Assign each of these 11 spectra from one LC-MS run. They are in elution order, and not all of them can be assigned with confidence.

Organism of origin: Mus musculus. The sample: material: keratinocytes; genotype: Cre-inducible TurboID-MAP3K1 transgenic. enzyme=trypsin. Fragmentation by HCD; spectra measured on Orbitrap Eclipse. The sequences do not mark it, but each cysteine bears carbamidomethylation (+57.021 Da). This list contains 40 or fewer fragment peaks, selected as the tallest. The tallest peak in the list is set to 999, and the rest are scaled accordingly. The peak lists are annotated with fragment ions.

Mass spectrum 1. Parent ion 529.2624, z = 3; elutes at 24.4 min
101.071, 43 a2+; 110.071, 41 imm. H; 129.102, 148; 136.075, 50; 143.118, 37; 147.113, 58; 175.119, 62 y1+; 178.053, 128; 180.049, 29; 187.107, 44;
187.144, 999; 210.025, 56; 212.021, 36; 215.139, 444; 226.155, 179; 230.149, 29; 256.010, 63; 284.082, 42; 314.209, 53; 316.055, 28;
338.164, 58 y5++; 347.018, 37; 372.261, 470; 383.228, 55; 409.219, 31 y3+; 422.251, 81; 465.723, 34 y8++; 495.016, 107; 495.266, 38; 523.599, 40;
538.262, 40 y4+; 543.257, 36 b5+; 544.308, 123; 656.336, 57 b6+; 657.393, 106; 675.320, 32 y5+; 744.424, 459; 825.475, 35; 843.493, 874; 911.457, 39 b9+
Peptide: AGREELPSAHESFR
Conf.: 90%
From protein: Inactive tyrosine-protein kinase PRAG1 (Prag1, Q571I4) | Residues the ladder does not order: A1-E5, P7-A9, S12-F13
Probably co-isolated: TIVSIGDPKK [z=2] - y1+ (147.113); b2+ (215.139); b3+ (314.209); y3+ (372.261); y5+ (544.308); y6+ (657.393); y7+ (744.424); y8+ (843.493)

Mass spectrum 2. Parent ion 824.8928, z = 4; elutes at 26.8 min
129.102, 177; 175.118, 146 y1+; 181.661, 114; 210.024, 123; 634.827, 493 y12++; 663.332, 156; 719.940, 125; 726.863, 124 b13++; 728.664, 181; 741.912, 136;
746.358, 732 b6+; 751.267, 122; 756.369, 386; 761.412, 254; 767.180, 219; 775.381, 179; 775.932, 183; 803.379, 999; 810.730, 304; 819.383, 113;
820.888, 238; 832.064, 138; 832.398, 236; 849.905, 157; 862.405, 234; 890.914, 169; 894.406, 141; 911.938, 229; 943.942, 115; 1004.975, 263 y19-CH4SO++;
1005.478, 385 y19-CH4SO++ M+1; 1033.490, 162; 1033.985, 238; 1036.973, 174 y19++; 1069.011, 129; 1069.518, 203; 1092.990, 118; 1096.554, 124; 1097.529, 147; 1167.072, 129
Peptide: RPQYSNPPVQGEVM[Oxidation]ENADNQGAGEQGRPVR
Conf.: 60%

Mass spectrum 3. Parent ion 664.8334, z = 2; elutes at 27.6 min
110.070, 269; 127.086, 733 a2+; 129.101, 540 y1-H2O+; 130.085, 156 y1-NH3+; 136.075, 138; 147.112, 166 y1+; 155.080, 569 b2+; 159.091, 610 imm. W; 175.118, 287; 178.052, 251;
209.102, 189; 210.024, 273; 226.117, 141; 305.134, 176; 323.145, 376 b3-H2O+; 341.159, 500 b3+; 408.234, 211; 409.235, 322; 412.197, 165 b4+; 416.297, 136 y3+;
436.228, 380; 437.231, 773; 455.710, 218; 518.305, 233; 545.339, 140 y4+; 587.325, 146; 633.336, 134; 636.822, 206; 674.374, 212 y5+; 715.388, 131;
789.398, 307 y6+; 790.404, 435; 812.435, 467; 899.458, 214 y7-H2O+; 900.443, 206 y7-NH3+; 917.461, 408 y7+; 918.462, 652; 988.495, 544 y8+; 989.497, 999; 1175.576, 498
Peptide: GPWAQDEERLK
Conf.: 99%
From protein: Ladinin-1 (Lad1, P57016) | Residues the ladder does not order: G1-P2, R9-L10

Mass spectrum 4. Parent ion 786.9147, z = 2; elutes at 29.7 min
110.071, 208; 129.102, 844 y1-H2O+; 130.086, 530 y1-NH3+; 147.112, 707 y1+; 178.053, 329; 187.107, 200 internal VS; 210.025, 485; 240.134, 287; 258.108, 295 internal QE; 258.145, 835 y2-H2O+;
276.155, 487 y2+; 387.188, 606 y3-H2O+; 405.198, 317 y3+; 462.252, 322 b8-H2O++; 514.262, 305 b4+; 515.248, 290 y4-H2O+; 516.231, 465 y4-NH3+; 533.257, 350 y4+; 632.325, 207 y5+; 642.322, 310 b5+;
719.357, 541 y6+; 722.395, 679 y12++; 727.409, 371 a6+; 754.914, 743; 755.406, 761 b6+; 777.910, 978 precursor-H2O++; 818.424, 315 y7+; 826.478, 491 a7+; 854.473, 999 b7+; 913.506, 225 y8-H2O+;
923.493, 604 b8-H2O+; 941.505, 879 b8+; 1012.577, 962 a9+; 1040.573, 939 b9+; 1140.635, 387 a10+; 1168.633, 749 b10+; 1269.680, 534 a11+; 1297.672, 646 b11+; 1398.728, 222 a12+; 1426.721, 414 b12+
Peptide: ELRDQIVSVQEEK
Conf.: 99%
From protein: Shootin-1 (Shtn1, Q8K2Q9) | Residues the ladder does not order: L2-D4

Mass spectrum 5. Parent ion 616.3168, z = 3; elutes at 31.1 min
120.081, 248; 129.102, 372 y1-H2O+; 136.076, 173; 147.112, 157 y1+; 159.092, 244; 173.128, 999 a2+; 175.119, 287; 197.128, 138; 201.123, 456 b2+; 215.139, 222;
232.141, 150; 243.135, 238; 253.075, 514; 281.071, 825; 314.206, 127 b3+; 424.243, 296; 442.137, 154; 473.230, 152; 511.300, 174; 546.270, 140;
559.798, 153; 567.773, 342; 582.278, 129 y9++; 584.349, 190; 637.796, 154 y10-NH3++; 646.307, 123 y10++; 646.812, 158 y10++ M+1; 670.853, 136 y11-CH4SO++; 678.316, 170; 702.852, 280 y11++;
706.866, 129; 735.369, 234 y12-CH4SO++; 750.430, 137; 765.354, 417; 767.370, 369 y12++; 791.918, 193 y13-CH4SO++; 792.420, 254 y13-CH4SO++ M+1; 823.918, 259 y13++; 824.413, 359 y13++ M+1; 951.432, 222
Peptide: SLLEIQQEEARQM[Oxidation]QK
Conf.: 90%
From protein: GRB10-interacting GYF protein 2 (Gigyf2, Q6Y7W8) | Residues the ladder does not order: S1-L2, Q7-Q14

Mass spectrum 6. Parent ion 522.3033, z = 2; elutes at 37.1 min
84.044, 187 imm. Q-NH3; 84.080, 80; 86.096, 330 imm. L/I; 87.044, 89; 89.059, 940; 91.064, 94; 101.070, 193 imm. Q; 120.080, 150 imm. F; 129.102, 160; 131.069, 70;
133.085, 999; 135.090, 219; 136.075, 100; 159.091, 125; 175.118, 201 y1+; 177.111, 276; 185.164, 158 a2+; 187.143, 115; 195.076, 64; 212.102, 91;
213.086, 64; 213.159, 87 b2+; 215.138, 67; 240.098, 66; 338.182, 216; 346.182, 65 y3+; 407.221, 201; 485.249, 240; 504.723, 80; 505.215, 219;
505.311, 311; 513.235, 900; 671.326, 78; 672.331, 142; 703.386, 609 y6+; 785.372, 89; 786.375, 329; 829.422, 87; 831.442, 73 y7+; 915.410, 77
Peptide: VLQPFLGNR
Conf.: 99%
From protein: FHF complex subunit HOOK-interacting protein 1A (Fhip1a, Q505K2) | Residues the ladder does not order: V1-L2, P4-L6, G7-N8

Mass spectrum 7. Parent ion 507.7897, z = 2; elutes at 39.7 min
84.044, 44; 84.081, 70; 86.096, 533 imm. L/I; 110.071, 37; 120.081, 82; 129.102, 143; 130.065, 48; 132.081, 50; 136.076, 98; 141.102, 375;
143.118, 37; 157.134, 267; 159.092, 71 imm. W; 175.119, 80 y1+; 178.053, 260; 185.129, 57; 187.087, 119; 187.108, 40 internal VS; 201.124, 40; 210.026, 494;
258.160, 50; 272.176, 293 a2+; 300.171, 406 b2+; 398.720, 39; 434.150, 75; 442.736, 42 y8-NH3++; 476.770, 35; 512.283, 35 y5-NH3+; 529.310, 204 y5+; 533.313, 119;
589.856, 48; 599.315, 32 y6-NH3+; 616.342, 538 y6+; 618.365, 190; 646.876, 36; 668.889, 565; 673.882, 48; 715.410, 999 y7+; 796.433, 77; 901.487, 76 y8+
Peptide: LWVSPSGLR
Conf.: 99%
From protein: TBC1 domain family member 1 (Tbc1d1, Q60949) | Residues the ladder does not order: P5-L8

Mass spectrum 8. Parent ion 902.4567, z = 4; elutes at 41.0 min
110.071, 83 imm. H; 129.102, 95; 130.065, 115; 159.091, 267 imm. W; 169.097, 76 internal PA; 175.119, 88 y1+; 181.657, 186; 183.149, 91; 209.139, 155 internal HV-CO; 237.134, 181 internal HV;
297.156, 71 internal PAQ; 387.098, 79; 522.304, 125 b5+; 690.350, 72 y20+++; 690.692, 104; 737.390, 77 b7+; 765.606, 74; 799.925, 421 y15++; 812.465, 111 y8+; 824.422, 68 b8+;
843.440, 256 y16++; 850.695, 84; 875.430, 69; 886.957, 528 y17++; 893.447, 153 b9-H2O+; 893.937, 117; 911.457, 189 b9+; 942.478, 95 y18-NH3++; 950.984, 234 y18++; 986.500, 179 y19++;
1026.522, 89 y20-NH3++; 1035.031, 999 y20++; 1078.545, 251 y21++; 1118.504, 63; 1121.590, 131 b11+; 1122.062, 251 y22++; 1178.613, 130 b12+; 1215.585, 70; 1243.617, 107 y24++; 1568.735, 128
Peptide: ALTHVTNSSPIGWSSPAQSSPANFNSRPVVSPSAR
Conf.: 90%
From protein: MICAL-like protein 2 (Micall2, Q3TN34) | Residues the ladder does not order: A1-V5, T6-N7, P10-I11, P21-R27, P28-A34

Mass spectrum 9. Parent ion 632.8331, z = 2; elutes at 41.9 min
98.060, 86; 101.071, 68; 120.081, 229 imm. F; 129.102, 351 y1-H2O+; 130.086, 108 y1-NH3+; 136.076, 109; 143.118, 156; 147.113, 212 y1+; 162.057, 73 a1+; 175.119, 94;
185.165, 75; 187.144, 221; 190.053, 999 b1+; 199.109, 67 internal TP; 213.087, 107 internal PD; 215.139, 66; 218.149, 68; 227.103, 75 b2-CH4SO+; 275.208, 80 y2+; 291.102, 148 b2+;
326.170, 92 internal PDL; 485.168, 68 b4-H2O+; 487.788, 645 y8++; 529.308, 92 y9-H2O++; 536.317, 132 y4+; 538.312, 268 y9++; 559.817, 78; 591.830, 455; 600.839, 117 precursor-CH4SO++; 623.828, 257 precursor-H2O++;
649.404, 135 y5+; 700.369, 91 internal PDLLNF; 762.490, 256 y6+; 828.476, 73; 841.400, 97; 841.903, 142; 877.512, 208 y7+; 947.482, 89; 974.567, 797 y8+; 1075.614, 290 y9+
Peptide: [Acetyl]-M[Oxidation]TPDLLNFKK
Conf.: 99%
Residues the ladder does not order: N7-F8

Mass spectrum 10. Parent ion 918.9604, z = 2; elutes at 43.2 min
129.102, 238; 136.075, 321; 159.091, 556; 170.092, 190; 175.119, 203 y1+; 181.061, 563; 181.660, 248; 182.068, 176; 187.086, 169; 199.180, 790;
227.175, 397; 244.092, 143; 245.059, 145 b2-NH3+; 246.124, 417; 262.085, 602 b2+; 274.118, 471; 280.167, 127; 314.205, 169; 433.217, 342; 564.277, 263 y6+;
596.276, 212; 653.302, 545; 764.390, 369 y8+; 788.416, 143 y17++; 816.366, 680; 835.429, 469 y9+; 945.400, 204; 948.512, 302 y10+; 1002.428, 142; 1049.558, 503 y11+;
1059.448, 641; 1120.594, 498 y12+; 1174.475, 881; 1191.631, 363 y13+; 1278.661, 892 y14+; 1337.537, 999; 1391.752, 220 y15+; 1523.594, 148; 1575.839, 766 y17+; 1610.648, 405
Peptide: NM[Oxidation]PSLSAATLASLGGTSSR
Conf.: 99%
From protein: Leucine-rich repeat flightless-interacting protein 1 (Lrrfip1, Q3UZ39) | Residues the ladder does not order: N1-M2, P3-S4, S12-L13, G14-S18

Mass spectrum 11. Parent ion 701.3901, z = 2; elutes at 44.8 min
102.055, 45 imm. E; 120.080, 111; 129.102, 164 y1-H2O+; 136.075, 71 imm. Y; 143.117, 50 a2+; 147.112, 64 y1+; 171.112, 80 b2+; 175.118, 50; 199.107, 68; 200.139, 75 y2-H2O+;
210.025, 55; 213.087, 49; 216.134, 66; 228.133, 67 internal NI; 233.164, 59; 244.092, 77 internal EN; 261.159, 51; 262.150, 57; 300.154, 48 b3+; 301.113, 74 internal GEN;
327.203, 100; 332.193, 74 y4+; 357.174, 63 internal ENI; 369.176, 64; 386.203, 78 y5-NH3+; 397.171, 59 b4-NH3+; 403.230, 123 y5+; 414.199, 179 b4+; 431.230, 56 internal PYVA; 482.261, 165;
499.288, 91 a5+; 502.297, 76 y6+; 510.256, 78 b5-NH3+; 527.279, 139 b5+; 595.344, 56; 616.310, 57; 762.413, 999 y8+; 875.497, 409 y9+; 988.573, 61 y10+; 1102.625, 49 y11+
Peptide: LGENIIPYVAGGAK
Conf.: 99%
From protein: tRNA (32-2'-O)-methyltransferase regulator THADA (Thada, A8C756) | Residues the ladder does not order: L1-G2, P7-Y8, G11-A13